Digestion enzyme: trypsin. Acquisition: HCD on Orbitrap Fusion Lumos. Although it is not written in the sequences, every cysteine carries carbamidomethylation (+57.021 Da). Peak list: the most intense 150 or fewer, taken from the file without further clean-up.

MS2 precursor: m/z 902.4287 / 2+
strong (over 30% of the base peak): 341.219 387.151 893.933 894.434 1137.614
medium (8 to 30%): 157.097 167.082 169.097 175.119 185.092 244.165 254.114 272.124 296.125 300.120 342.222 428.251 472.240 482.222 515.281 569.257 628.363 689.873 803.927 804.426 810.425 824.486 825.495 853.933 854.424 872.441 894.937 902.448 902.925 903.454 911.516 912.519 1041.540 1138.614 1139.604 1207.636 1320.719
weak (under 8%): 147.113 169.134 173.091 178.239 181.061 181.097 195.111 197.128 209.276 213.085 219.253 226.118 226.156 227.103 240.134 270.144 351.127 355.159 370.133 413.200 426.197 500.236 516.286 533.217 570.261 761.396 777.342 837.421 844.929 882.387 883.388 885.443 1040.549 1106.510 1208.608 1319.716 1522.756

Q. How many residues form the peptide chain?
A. 17 amino acid residues.

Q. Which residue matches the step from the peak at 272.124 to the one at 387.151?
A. Peak-to-peak difference 115.027; matches aspartate (D), residue mass 115.027.

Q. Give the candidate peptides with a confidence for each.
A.
1. SPSDLS[Phospho]PESPVLSSPPK | near certain, 99%

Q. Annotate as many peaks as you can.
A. 147.113 y1 | 157.097 a2 | 167.082 b2-H2O | 169.134 internal PV-CO | 185.092 b2 | 195.111 internal PP | 197.128 internal PV | 226.156 y2-H2O | 227.103 internal PE | 244.165 y2 | 254.114 b3-H2O | 272.124 b3 | 300.120 internal PSD | 341.219 y3 | 342.222 y3 M+1 | 387.151 b4 | 413.200 internal PSDL | 428.251 y4 | 472.240 a5 | 482.222 b5-H2O | 500.236 b5 | 515.281 y5 | 516.286 y5 M+1 | 569.257 b6-H3PO4 | 570.261 b6-H3PO4 M+1 | 628.363 y6 | 761.396 y15-H3PO4²⁺ | 824.486 y8 | 825.495 y8 M+1 | 882.387 b9-H3PO4 | 883.388 b9-H3PO4 M+1 | 911.516 y9 | 912.519 y9 M+1 | 1040.549 y10 | 1137.614 y11 | 1138.614 y11 M+1 | 1319.716 y13-H3PO4 | 1320.719 y13-H3PO4 M+1